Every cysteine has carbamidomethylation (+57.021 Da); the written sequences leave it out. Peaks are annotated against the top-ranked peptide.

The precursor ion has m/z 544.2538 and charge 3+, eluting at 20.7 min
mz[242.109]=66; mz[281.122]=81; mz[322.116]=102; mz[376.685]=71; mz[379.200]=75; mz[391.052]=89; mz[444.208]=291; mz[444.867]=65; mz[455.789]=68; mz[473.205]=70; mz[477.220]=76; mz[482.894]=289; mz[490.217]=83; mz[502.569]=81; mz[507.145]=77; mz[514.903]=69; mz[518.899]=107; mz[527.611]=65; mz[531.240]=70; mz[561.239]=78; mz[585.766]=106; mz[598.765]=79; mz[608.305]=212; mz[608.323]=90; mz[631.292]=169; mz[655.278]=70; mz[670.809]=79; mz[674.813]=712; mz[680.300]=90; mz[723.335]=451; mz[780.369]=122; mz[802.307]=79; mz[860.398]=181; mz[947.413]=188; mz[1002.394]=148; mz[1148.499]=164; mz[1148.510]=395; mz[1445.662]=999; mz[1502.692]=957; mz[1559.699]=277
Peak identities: y5 (608.305); y6 (723.335); y7 (860.398); y8 (947.413); y9(2+) (531.240); y10 (1148.499); y11(2+) (631.292); y12(2+) (674.813); y13 (1445.662); y14 (1502.692); y15 (1559.699); y15(2+) (780.369)
Possible sequences:
- AGGPSISNSHDNFAEK (confidence 99%)
Modified residues: none
Calculated monoisotopic mass: 1629.7383 Da
Precursor error: +0.8 ppm
Bond coverage: 11 of 15
Source protein: phospholipase C (CCNA_03126, A0A0H3CCF7)
Taxon: Caulobacter vibrioides
Neutral mass: 1629.740 Da
Stretches of unproven order: N12-K16

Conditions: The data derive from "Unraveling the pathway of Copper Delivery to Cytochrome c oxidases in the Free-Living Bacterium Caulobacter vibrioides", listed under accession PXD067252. Biological source: Caulobacter vibrioides NA1000. The sample: strain: NA1000; material: whole cells. Protein cleavage by trypsin. Acquisition instrument: timsTOF Pro.